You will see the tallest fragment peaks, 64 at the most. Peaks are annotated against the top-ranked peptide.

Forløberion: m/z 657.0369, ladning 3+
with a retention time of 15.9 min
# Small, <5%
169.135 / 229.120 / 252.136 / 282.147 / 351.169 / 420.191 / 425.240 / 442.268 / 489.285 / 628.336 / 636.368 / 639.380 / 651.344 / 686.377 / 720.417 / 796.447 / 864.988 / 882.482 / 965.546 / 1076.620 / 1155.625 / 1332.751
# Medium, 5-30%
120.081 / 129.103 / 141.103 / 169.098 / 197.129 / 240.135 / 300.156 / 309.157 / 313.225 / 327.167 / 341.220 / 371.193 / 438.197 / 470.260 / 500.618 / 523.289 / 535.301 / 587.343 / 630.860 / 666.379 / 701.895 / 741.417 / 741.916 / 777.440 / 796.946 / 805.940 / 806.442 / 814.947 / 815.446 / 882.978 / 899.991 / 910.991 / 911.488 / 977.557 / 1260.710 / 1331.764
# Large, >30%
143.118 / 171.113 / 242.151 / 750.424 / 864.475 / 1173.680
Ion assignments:
535.30 y_5
720.42 y_7 +GK
777.44 y_8 +G
864.48 y_9 +S
977.56 y_10 +L
489.29 y_10²⁺
1076.62 y_11 +V
1173.68 y_12 +P
587.34 y_12²⁺
1260.71 y_13 +S
630.86 y_13²⁺
666.38 y_14²⁺ +A
701.90 y_15²⁺ +A
750.42 y_16²⁺ +P
814.95 y_17²⁺ +E
899.99 y_19²⁺ +AV
171.11 b_2 +AV
242.15 b_3 +A
341.22 b_4 +V
470.26 b_5 +E
129.10 y_1-H2O
741.42 y_16-H2O²⁺
741.92 y_16-NH3²⁺
805.94 y_17-H2O²⁺
143.12 a_2
313.23 a_4
442.27 a_5
141.10 internal-PA-CO
169.10 internal-PA
169.14 internal-PV-CO
197.13 internal-PV
229.12 internal-VE
240.14 internal-PAA
252.14 internal-PGP
282.15 internal-AVE-H2O
300.16 internal-AVE
327.17 internal-PAAS
523.29 internal-PAASPV
806.44 y_17-H2O²⁺ M+1
815.45 y_17²⁺ M+1
ID: AVAVEPAASPVLSGGKPGPHK
Conf.: almost certain
Alternatives: none
PTMs: none; Share of listed intensity explained: 83%; Cleavages seen: 14 of 20; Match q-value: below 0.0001; Protein match: Cysteine synthase (SAMN02745219_02664, A0A1M6JN86); Observed mass: 1968.089 Da

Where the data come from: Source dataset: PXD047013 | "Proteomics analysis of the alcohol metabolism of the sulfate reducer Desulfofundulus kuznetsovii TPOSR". The sample is from Desulfofundulus sp. TPOSR. The protease used was trypsin. Acquisition: HCD on Orbitrap Exploris 480.